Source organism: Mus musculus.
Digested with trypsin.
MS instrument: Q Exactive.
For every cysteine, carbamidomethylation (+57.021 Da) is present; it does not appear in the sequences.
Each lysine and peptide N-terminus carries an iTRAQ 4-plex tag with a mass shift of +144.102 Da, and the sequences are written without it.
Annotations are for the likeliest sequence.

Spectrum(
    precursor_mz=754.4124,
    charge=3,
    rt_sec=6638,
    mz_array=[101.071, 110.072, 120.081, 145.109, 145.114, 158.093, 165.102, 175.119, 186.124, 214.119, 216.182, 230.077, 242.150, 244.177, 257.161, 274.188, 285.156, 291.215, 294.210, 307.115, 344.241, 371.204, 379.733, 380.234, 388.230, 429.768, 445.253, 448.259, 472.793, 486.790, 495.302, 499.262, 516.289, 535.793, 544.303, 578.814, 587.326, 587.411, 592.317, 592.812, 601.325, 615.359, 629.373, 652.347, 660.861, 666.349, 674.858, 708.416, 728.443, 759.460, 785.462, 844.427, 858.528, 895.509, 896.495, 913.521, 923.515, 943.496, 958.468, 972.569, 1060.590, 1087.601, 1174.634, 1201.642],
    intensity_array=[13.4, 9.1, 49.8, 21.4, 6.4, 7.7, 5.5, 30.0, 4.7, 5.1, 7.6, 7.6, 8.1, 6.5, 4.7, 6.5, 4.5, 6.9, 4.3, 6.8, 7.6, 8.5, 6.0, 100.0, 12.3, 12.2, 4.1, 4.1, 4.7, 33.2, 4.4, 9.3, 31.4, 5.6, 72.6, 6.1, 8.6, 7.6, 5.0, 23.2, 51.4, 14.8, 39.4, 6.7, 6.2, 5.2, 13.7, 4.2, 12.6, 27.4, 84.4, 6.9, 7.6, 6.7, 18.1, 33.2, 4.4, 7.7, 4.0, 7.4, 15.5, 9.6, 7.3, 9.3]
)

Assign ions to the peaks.
101.071 -> Imm-Q; 120.081 -> Imm-F; 145.109 -> tag ion; 158.093 -> y1-NH3; 175.119 -> y1; 186.124 -> internal VN-CO; 214.119 -> internal VN; 216.182 -> a1; 230.077 -> internal ND; 242.150 -> internal LQ; 244.177 -> b1; 257.161 -> y2-NH3; 274.188 -> y2; 285.156 -> internal QGV; 294.210 -> b3 2+; 344.241 -> internal AK; 371.204 -> y3-NH3; 380.234 -> b5 2+; 388.230 -> y3; 429.768 -> b6 2+; 445.253 -> internal KGD; 486.790 -> b7 2+; 499.262 -> y4-NH3; 516.289 -> y4; 535.793 -> b8-NH3 2+; 544.303 -> b8 2+; 587.411 -> b3; 592.317 -> b9-H2O 2+; 592.812 -> b9-NH3 2+; 601.325 -> b9 2+; 629.373 -> y5; 666.349 -> b10-NH3 2+; 674.858 -> b10 2+; 728.443 -> y6; 759.460 -> b5; 785.462 -> y7; 858.528 -> b6; 896.495 -> y8-NH3; 913.521 -> y8; 972.569 -> b7; 1060.590 -> y9; 1087.601 -> b8; 1174.634 -> y10; 1201.642 -> b9

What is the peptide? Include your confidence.
1. VAKGDVNDNFQGVLQNVR - almost certain

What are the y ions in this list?
y1, y2, y3, y4, y5, y6, y7, y8, y9 and y10.

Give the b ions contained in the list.
b1, b3, b5, b6, b7, b8, b9 and b10.